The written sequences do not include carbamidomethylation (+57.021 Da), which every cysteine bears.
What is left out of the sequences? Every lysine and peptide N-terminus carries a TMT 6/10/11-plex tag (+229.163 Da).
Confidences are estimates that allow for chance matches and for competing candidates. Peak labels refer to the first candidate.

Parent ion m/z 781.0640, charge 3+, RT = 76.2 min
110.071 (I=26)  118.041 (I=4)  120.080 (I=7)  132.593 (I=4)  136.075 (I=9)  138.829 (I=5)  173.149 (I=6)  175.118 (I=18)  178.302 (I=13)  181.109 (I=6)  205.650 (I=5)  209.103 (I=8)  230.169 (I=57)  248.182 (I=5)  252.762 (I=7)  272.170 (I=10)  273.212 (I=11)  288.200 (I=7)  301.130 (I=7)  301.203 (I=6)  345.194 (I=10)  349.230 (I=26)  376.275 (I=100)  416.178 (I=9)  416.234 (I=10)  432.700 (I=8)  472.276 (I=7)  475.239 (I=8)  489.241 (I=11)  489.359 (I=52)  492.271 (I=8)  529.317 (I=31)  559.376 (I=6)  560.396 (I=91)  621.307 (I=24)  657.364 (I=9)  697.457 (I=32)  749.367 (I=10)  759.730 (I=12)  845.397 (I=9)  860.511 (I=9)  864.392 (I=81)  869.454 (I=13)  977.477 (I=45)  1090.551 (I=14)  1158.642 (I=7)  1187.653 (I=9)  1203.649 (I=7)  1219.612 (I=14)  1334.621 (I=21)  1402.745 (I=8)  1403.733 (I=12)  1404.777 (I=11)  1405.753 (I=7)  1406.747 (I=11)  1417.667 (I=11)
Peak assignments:
y1 +K	376.275
y2 +I	489.359
y3 +A	560.396
y4 +H	697.457
y4^2	349.230
y5 +Y	860.511
b1 +D	345.194
b2 +F	492.271
b3 +E	621.307
b4 +Q	749.367
b5 +D	864.392
b6 +I	977.477
b7 +L	1090.551
b8 +E	1219.612
b9 +D	1334.621
b10-CH4SO	1417.667
prec-CH4SO^3	759.730
int(HA-CO)	181.109
int(HA)	209.103
int(YH)	301.130
Imm-H	110.071
Imm-F	120.080
Imm-Y	136.075
intact tag	230.169
Assignment: DFEQDILEDM(+15.99)YHAIK
How sure: 0.99
Modifications: oxidation on M10
Chemical formula: C99[13C]8H163N21[15N]2O33S
Monoisotopic mass: 2340.1713 Da
Precursor error: -0.5 ppm
Matched intensity: 70%
Observed mass: 2340.170 Da
Order not shown by the fragments: none

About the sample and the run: The study's record names Homo sapiens and Mus musculus. Conditions of this sample: method: TMT isobaric labelling, high pH reversed-phase fractionation, nanoLC-MS/MS DDA; fraction: fraction 11. Protein cleavage by trypsin. The fragments were produced by HCD.